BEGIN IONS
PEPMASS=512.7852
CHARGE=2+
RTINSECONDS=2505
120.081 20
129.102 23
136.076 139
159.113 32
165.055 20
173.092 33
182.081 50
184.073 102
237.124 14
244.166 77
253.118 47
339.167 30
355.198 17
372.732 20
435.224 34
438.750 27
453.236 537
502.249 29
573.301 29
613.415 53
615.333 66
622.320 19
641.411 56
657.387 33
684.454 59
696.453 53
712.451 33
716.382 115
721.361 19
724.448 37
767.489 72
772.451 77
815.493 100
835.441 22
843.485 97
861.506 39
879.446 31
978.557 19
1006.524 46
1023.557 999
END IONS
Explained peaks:
y1 +Y 182.081
y2 +A 253.118
b6 641.411
b7 +M 772.451
b8 +A 843.485
a2 159.113
a6 613.415
a8 815.493
immonium Y 136.076
Proposed peptide: SVRKGIMAY [0.90]
Explained intensity: 20% | Bond coverage: 3 of 8 | Organism: Homo sapiens

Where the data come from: Sample source (organism): Homo sapiens. Undigested sample; no protease applied. Data were collected on Orbitrap Ascend.